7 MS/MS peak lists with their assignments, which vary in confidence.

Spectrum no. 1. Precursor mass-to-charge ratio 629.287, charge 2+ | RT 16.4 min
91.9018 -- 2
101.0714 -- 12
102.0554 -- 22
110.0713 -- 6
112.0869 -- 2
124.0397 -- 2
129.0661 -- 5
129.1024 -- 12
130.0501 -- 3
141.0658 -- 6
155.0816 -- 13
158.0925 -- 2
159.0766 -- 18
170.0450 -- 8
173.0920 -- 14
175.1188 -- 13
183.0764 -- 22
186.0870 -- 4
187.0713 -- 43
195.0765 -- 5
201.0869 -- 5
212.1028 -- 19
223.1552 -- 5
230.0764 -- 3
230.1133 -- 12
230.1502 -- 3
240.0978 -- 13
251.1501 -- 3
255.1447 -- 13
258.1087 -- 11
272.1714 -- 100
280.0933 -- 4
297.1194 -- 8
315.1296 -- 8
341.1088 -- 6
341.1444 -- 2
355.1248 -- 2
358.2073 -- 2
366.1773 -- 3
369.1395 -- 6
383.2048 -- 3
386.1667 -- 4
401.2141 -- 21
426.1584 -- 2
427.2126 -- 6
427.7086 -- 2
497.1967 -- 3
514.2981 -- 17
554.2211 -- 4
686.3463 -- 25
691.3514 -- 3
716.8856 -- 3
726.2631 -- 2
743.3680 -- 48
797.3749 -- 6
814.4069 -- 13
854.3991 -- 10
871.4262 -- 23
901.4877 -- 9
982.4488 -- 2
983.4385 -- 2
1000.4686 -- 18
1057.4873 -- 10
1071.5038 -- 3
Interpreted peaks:
175.1188: y1+ +R
272.1714: y2+ +P
401.2141: y3+ +E
514.2981: y4+ +I
686.3463: y5+ +D[Carbamidomethyl]
743.3680: y6+ +G
871.4262: y7+ +Q
1000.4686: y8+ +E
1057.4873: y9+ +G
201.0869: b2+ +EA
258.1087: b3+ +G
158.0925: y1-NH3+
255.1447: y2-NH3+
383.2048: y3-H2O+
854.3991: y7-NH3+
427.2126: y7-H2O++
983.4385: y8-NH3+
183.0764: b2-H2O+
240.0978: b3-H2O+
369.1395: b4-H2O+
497.1967: b5-H2O+
554.2211: b6-H2O+
726.2631: b7-H2O+
102.0554: a1+
173.0920: a2+
230.1133: a3+
129.0661: int AG
159.0766: int GE-CO
186.0870: int QG
187.0713: int GE
230.0764: int GD[Carbamidomethyl]
297.1194: int GEQ-H2O
315.1296: int GEQ
386.1667: int AGEQ
101.0714: imm Q
112.0869: imm R-NH3
Peptide candidates:
1. EAGEQGD[Carbamidomethyl]IEPR | 0.75
2. anything else | 0.25

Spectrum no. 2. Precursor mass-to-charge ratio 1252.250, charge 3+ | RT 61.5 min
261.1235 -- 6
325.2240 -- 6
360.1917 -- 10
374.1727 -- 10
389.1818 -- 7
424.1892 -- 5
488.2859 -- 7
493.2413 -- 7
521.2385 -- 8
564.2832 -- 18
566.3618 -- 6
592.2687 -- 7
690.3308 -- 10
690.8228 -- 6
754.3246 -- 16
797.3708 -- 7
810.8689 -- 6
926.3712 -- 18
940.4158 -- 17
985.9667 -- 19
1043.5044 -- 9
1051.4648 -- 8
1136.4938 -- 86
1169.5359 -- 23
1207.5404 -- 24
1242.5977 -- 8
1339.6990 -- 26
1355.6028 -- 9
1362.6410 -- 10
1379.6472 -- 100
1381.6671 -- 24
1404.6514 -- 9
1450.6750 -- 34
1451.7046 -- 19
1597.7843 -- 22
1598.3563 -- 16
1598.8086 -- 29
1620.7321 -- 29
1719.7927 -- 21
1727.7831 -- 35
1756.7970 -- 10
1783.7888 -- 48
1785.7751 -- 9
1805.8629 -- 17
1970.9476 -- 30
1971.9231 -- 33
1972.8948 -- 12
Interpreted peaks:
940.4158: y8+
1169.5359: y10+ +TQ
1379.6472: y12+ +PL
690.3308: y12++
1450.6750: y13+ +A
1597.7843: y14+ +F
1970.9476: y17+ +PEF
985.9667: y17++
261.1235: b2+ +YP
360.1917: b3+ +V
488.2859: b4+ +K
754.3246: b12++
1620.7321: b13+ +L
810.8689: b13++
1783.7888: b14+ +Y
1362.6410: y12-NH3+
1727.7831: y15-NH3+
1719.7927: b14-CH4SO+
325.2240: int PVK
374.1727: int PEF
424.1892: int EFF
521.2385: int PEFF
Peptide candidates:
1. YPVKPEEM[Oxidation]DWSELYPEFFAPLTQNQSHDDPK picked at isotope +1 | 0.80
2. YPVKPEEMDW[Oxidation]SELYPEFFAPLTQNQSHDDPK picked at isotope +1 | 0.05
Positional isomers that this scan does not fully resolve.
Taxon: Homo sapiens

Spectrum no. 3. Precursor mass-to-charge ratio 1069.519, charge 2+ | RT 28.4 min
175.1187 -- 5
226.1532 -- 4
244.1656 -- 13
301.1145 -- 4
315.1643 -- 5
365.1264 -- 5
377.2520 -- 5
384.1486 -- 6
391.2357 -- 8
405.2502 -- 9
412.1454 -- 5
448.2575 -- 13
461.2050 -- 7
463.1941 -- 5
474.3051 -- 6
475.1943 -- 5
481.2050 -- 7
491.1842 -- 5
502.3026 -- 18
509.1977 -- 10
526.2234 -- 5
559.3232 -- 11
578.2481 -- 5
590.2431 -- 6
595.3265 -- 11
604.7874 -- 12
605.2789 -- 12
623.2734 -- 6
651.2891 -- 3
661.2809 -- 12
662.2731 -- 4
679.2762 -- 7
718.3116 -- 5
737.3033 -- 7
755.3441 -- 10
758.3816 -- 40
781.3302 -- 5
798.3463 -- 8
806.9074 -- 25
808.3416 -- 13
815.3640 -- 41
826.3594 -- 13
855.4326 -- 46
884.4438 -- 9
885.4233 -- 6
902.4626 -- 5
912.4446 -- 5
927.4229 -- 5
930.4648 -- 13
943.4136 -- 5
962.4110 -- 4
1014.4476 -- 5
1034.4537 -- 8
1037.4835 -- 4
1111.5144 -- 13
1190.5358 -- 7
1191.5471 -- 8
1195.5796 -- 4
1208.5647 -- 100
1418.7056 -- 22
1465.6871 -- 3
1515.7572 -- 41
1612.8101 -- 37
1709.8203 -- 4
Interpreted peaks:
175.1187: y1+ +R
461.2050: y5+
661.2809: y7+ +AE
718.3116: y8+ +G
815.3640: y9+ +P
943.4136: y10+ +Q
1014.4476: y11+ +A
1111.5144: y12+ +P
1208.5647: y13+ +P
604.7874: y13++
1418.7056: y15+ +PL
1515.7572: y16+ +P
758.3816: y16++
1612.8101: y17+ +P
806.9074: y17++
855.4326: y18++ +P
301.1145: b3+ +GE[Carbamidomethyl]G
526.2234: b6+ +AGP
623.2734: b7+ +P
930.4648: b10+ +PPL
798.3463: y9-NH3+
1191.5471: y13-NH3+
912.4446: b10-H2O+
405.2502: int PPPL
502.3026: int PPPPL
Peptide candidates:
1. GE[Carbamidomethyl]GAGPPPPLPPAQPGAEGGGDR | 0.45
2. [Carbamidomethyl]-GEGAGPPPPLPPAQPGAEGGGDR | 0.05
3. anything else | 0.50
Positional isomers that this scan does not fully resolve.

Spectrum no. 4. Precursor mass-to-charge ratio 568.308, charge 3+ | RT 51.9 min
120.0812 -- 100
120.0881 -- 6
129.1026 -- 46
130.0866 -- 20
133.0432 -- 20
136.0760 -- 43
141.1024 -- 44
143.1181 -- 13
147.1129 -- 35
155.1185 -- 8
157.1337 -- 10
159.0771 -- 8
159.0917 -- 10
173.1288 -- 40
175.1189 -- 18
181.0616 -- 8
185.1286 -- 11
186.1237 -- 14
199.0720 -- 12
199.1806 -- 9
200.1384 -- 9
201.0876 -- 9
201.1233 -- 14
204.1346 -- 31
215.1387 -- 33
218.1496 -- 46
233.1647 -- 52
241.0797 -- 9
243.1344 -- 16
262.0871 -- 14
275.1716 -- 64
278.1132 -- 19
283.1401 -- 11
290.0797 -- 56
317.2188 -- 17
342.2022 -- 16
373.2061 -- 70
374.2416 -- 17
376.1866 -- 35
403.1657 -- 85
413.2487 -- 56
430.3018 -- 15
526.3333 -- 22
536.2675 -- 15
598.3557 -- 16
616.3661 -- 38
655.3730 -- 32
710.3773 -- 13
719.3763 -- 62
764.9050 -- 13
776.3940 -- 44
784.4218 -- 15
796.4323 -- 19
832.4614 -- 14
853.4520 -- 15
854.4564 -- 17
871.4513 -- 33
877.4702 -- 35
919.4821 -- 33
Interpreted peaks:
147.1129: y1+ +K
218.1496: y2+ +A
317.2188: y3+ +V
430.3018: y4+ +L
719.3763: y6+ +C[Carbamidomethyl]E
832.4614: y7+ +L
919.4821: y8+ +S
186.1237: b1+ +[Carbamidomethyl]-K
413.2487: b3+ +NI
526.3333: b4+ +L
655.3730: b5+ +E
784.4218: b6+ +E
871.4513: b7+ +S
129.1026: y1-H2O+
130.0866: y1-NH3+
200.1384: y2-H2O+
201.1233: y2-NH3+
283.1401: b2-NH3+
853.4520: b7-H2O+
342.2022: int ELV
403.1657: int LC[Carbamidomethyl]E
133.0432: imm C(cam)
Peptide candidates:
1. [Carbamidomethyl]-KNILEESLC[Carbamidomethyl]ELVAK | 0.60
2. K[Carbamidomethyl]NILEESLC[Carbamidomethyl]ELVAK | 0.25
Positional isomers that this scan does not fully resolve.
Taxon: Homo sapiens

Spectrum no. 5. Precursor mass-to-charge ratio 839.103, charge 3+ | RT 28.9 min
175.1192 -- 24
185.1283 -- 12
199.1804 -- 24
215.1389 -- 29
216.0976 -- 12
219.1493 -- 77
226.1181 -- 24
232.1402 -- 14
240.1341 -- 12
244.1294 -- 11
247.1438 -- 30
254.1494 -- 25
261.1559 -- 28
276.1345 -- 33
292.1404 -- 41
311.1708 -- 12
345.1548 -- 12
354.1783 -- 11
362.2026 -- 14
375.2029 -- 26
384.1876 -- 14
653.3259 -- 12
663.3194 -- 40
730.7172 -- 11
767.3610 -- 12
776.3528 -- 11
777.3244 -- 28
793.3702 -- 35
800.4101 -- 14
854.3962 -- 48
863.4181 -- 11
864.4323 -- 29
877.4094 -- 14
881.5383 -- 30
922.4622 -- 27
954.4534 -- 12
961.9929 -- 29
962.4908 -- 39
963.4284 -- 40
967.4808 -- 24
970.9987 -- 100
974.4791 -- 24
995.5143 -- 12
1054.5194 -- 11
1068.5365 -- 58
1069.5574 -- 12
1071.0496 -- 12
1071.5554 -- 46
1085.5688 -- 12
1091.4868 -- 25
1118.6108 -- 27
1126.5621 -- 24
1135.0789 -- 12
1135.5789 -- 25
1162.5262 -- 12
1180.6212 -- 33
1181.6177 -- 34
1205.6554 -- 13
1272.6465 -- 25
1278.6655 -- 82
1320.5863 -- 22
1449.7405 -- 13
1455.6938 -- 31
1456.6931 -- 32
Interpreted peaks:
261.1559: y2+ +NK
362.2026: y3+ +T
653.3259: y5+ +YQ
767.3610: y6+ +N
384.1876: y6++
854.3962: y7+ +S
967.4808: y8+ +L
1068.5365: y9+ +T
1181.6177: y10+ +L
1278.6655: y11+ +P
922.4622: y15++
970.9987: y16++ +P
1071.0496: y18++ +SL
1135.0789: y19++ +Q
247.1438: b2+ +VF
375.2029: b3+ +Q
244.1294: y2-NH3+
961.9929: y16-H2O++
962.4908: y16-NH3++
1126.5621: y19-NH3++
219.1493: a2+
215.1389: int LT
216.0976: int QS
276.1345: int FQ
292.1404: int PH[Carbamidomethyl]
663.3194: int PH[Carbamidomethyl]ENK
1135.5789: y19++ iso1
Peptide candidates:
1. VFQSLPH[Carbamidomethyl]ENKPLTLSNYQTNK | 0.35
2. VFQSLPHENK[Carbamidomethyl]PLTLSNYQTNK | 0.30
3. VFQSLPHE[Carbamidomethyl]NKPLTLSNYQTNK | 0.10
4. anything else | 0.25
Positional isomers that this scan does not fully resolve.

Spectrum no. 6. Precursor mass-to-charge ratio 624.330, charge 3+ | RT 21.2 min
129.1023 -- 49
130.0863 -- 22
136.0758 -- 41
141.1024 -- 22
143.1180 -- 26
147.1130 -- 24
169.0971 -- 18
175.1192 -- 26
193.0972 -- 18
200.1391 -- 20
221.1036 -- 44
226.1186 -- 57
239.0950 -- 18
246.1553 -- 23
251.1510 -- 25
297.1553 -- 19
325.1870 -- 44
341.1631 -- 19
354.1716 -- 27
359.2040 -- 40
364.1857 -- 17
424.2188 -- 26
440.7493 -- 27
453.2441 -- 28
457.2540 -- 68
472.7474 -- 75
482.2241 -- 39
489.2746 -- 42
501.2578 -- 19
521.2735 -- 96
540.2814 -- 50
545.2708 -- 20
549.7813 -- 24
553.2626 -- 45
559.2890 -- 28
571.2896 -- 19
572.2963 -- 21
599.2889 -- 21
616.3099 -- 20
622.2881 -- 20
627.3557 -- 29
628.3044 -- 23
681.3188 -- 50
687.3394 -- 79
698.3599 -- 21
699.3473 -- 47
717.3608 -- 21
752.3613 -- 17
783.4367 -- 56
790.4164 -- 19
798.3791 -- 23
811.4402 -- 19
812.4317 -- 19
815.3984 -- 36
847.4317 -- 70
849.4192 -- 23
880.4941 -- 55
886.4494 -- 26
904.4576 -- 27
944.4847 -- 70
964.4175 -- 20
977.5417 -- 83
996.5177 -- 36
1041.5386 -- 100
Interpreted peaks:
147.1130: y1+ +K
622.2881: y5+
847.4317: y7+ +PK
424.2188: y7++
944.4847: y8+ +P
472.7474: y8++
1041.5386: y9+ +P
521.2735: y9++
226.1186: b2+ +[Carbamidomethyl]-AP
354.1716: b3+ +Q
453.2441: b4+ +V
616.3099: b5+ +Y
717.3608: b6+ +T
129.1023: y1-H2O+
130.0863: y1-NH3+
200.1391: y2-H2O+
783.4367: y7-CH4SO+
880.4941: y8-CH4SO+
440.7493: y8-CH4SO++
977.5417: y9-CH4SO+
489.2746: y9-CH4SO++
599.2889: b5-NH3+
699.3473: b6-H2O+
812.4317: b7-H2O+
325.1870: int PQV
364.1857: int VYT
136.0758: imm Y
Peptide candidates:
1. [Carbamidomethyl]-APQVYTIPPPKEQM[Oxidation]AK | 0.65
2. anything else | 0.35

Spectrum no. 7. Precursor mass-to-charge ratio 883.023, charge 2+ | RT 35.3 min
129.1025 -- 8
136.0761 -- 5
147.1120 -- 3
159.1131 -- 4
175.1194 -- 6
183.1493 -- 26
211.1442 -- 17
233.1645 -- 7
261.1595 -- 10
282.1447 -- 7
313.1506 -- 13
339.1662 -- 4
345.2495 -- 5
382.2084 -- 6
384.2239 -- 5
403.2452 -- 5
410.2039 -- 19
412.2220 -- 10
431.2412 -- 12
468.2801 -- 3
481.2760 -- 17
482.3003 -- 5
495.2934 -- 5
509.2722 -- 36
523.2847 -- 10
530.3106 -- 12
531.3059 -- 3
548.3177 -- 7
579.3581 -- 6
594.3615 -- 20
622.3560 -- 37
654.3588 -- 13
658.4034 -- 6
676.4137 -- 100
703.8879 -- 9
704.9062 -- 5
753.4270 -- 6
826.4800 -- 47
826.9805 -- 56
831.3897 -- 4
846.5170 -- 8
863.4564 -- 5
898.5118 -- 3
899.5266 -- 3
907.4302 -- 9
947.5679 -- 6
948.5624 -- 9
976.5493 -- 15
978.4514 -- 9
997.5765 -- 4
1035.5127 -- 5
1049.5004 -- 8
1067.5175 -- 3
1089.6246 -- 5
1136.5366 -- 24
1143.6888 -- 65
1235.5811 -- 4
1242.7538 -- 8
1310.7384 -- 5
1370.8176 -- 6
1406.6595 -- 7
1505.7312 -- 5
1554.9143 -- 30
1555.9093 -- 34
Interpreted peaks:
147.1120: y1+ +K
345.2495: y3+ +VV
579.3581: y5+ +PH
676.4137: y6+ +P
846.5170: y8+ +GI
947.5679: y9+ +T
1143.6888: y11+ +PV
1242.7538: y12+ +V
1370.8176: y14+ +GA
1554.9143: y16+ +PS
826.4800: y17++ +P
211.1442: b2+ +LP
523.2847: b6+
622.3560: b7+ +V
976.5493: b11+
1089.6246: b12+ +I
129.1025: y1-H2O+
183.1493: a2+
495.2934: a6+
594.3615: a7+
282.1447: int PPS
313.1506: int PSGA
339.1662: int PPSG
410.2039: int PPSGA
412.2220: int PSGAV
431.2412: int PPHV
468.2801: int PVTGI
509.2722: int PPSGAV
530.3106: int PPHVV
826.9805: y17++ iso1
1555.9093: y16+ iso1
Peptide candidates:
1. LPPSGAVPVTGIPPHVVK | 0.99
Mods: none; Formula: C83H137N21O21; Taxon: Homo sapiens

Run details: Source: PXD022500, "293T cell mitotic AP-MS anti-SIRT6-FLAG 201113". Sampled organism(s): Homo sapiens. The study asks how SIRT6 and the anaphase-promoting complex (APC/C) regulate each other during mitosis. HEK293T cells stably expressing FLAG-tagged SIRT6 or an empty vector were arrested in mitosis with paclitaxel, and anti-FLAG immunoprecipitates were analysed by affinity purification mass spectrometry to find SIRT6 interaction partners. The sample: strain: HEK293T; material: cells; treatment: paclitaxel (mitotic arrest); time: mitosis; medium: DMEM with 10% fetal bovine serum; extract: anti-FLAG immunoprecipitation, in-gel digest. Cleavage enzyme: trypsin. The spectra come from Q Exactive HF, and fragmentation was by HCD.